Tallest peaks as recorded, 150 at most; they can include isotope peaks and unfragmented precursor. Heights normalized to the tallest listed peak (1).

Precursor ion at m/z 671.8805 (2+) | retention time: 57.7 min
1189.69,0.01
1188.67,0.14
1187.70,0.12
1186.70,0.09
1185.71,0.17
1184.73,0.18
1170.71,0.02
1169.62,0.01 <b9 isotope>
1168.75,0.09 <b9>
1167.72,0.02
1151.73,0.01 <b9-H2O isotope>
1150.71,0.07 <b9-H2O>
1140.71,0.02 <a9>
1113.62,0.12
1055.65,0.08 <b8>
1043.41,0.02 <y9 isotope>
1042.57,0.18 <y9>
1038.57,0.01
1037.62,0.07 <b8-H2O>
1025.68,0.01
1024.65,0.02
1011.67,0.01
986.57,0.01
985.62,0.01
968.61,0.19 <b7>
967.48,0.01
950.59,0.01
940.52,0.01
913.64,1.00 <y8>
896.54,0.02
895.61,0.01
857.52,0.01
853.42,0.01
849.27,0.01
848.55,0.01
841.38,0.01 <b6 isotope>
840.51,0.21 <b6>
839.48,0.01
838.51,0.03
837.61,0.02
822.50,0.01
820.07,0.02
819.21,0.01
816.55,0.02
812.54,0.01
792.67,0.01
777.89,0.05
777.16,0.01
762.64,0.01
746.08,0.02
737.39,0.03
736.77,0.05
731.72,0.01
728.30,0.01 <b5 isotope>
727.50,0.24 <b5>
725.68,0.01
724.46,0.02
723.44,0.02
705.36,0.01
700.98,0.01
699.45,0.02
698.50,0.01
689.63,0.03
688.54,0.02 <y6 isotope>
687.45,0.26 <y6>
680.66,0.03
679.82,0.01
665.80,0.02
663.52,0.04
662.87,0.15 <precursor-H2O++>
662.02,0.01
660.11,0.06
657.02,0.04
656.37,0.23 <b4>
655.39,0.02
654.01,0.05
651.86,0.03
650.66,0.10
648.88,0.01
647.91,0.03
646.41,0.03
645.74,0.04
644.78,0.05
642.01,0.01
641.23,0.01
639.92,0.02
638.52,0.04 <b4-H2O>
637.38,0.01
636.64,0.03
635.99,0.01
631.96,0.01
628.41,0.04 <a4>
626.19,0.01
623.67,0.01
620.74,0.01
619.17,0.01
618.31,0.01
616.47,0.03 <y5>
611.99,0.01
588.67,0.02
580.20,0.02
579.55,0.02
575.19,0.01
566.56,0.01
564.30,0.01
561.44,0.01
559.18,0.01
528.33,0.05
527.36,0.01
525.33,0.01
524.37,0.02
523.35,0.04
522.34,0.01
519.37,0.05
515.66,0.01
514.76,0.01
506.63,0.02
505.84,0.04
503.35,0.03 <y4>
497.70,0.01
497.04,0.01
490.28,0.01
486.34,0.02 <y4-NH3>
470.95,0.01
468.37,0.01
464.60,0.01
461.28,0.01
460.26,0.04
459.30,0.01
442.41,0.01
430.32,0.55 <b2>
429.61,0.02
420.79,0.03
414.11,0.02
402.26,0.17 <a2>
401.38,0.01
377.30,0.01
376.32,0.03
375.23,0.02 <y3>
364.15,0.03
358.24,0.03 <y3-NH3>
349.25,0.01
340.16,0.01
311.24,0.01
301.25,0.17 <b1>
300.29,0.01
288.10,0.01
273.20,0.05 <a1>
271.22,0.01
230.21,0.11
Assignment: (+229.16)-AEPEALQSLR 99%
Calculated mass: 1341.7455 Da
Error: +0.7 ppm
Bond coverage: 8 of 9
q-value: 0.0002
Organism: Homo sapiens
Order not shown by the fragments: P3-E4

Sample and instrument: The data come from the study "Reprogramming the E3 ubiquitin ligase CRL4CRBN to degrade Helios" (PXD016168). The sample derives from Homo sapiens. Conditions of this sample: run type: fraction series; strain: Jurkat; material: cells; health: T-cell acute lymphoblastic leukemia cell line; time: 4 hours; tmt channels: vehicle (DMSO) x3, ALV1 1 µM, ALV2 1 µM; fraction: 15. Digestion of the proteins employed trypsin. Instrument: Orbitrap Fusion Lumos; fragmentation: CID. MS2 resolution: low (0.5 m/z tolerance).